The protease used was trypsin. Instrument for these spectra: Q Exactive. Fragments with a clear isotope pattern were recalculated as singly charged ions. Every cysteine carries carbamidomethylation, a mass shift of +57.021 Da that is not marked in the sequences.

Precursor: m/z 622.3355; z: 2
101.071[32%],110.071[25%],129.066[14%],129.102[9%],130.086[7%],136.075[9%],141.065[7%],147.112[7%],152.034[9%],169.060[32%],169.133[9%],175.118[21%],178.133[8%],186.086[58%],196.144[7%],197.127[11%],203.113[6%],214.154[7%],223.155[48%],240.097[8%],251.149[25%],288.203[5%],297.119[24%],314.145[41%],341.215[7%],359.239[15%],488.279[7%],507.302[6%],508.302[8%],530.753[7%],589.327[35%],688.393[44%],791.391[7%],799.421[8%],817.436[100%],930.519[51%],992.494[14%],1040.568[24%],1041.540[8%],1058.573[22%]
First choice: GQQIEVTEALR (confidence 0.99)
PTMs: none | Elemental formula: C52H90N16O19 | Matched intensity: 66% | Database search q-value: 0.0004 | Precursor neutral mass: 1242.656 Da | Order taken from the database: G1-Q2
Fragment assignments:
175.118  y1
288.203  y2
359.239  y3
488.279  y4
589.327  y5
688.393  y6
817.436  y7
930.519  y8
1058.573  y9
186.086  b2
314.145  b3
799.421  y7-H2O
1040.568  y9-H2O
1041.540  y9-NH3
169.060  b2-NH3
297.119  b3-NH3
101.071  immonium Q